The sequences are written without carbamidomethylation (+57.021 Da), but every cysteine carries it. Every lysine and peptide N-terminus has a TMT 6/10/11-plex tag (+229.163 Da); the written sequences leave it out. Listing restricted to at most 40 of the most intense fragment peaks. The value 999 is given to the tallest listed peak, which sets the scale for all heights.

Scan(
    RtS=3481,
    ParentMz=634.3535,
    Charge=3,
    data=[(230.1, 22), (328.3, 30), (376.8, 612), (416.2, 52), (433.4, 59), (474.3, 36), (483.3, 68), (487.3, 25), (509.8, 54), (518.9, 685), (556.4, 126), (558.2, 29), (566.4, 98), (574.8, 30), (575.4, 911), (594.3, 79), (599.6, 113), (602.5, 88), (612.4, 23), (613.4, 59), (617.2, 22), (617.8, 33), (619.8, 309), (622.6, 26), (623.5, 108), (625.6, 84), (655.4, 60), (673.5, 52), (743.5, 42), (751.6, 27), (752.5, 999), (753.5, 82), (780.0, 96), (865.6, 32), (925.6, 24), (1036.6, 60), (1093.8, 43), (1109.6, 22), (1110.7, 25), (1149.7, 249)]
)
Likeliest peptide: APSAPPGTGALPPAAPSGR (prob. 90%)
Mods: only the fixed ones
Elemental formula: C81[13C]4H138N23[15N]O25
Precursor mass error: +0.9 ppm
Share of listed intensity explained: 77%
Protein match: Probable E3 ubiquitin-protein ligase IRF2BPL (IRF2BPL, Q9H1B7)
Measured neutral mass: 1900.039 Da
Order not shown by the fragments: A1-A4, P5-G9, P16-R19
Fragment ions:
416.2  y_4
487.3  y_5
558.2  y_6
655.4  y_7
328.3  y_7(2+)
752.5  y_8
376.8  y_8(2+)
865.6  y_9
433.4  y_9(2+)
673.5  y_15(2+)
556.4  b_4
483.3  b_9(2+)
1036.6  b_10
518.9  b_10(2+)
1149.7  b_11
575.4  b_11(2+)
474.3  b_9-18(2+)
509.8  b_10-18(2+)
566.4  b_11-18(2+)
753.5  y_8 isotope

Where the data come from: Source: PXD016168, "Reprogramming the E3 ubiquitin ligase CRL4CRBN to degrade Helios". Sample organism: Homo sapiens. Sample conditions: run type: fraction series; strain: Jurkat; material: cells; health: T-cell acute lymphoblastic leukemia cell line; time: 4 hours; tmt channels: vehicle (DMSO) x3, ALV1 1 µM, ALV2 1 µM; fraction: 17. Protease for the digest: trypsin. Instrument used: Orbitrap Fusion Lumos. Fragmentation used: CID. The fragment scans are low resolution (about ±0.5 m/z).